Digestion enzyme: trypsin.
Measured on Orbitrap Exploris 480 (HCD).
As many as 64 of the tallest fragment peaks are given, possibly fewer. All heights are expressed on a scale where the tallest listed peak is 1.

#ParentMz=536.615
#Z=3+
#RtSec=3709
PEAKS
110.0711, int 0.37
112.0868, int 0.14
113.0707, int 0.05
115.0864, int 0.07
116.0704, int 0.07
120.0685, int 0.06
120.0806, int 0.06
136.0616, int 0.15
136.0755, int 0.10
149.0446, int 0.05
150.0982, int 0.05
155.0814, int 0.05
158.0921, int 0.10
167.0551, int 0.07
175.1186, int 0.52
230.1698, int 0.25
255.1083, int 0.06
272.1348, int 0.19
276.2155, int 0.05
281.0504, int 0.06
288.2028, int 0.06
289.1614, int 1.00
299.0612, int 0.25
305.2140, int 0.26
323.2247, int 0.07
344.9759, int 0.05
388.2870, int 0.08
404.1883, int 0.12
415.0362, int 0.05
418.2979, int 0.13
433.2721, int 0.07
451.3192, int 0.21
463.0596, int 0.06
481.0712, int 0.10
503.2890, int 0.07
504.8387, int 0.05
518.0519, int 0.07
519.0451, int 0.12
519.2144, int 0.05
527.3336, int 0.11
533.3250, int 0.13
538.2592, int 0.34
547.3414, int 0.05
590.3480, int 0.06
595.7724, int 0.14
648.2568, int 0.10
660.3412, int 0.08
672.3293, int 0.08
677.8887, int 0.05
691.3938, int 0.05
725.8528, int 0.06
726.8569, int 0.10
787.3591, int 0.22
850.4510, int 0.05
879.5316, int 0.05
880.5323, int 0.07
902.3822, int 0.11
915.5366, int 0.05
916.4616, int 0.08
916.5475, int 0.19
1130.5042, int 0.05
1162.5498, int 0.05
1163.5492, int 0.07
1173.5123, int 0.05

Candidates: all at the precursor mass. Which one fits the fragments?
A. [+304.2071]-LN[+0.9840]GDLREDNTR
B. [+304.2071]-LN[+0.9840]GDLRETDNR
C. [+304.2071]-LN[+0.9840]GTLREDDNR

C.

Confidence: 0.99
Fragment assignments: 112.0868 = imm. R-NH3, 158.0921 = y1-NH3+, 175.1186 = y1+, 272.1348 = y2-NH3+, 289.1614 = y2+, 305.2140 = whole tag, 404.1883 = y3+, 418.2979 = b1+, 519.2144 = y4+, 533.3250 = b2+, 538.2592 = y9++, 590.3480 = b3+, 595.7724 = y10++, 648.2568 = y5+, 660.3412 = b9++, 691.3938 = b4+, 1173.5123 = y10-NH3+